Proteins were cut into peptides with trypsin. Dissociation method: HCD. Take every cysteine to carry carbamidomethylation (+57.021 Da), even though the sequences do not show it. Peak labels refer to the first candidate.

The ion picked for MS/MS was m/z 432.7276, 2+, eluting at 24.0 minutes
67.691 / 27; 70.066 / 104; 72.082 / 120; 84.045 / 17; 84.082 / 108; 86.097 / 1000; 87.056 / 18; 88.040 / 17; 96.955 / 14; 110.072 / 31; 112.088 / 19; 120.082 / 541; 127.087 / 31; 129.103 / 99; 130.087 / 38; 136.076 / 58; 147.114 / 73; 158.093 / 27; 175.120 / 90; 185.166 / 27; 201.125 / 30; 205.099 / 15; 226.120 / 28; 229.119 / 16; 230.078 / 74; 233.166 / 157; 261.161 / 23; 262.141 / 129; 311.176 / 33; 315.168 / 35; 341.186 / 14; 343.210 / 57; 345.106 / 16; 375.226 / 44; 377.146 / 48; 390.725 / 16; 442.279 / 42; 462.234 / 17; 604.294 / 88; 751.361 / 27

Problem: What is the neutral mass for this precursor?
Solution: From (m/z − 1.00728) × 2 we get 863.441 Da.

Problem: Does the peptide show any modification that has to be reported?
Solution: No modification to report.

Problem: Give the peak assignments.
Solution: 84.082 [K-NH3 immonium], 86.097 [L/I immonium], 88.040 [D immonium], 120.082 [F immonium], 129.103 [y1-H2O], 130.087 [y1-NH3], 147.114 [y1], 201.125 [internal DI-CO], 205.099 [internal FG], 229.119 [internal DI], 230.078 [internal GGD], 233.166 [a2], 261.161 [b2], 262.141 [y2], 375.226 [y3], 377.146 [internal FGGD], 604.294 [y6], 751.361 [y7]

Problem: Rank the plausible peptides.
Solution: LFGGDIDK [0.98]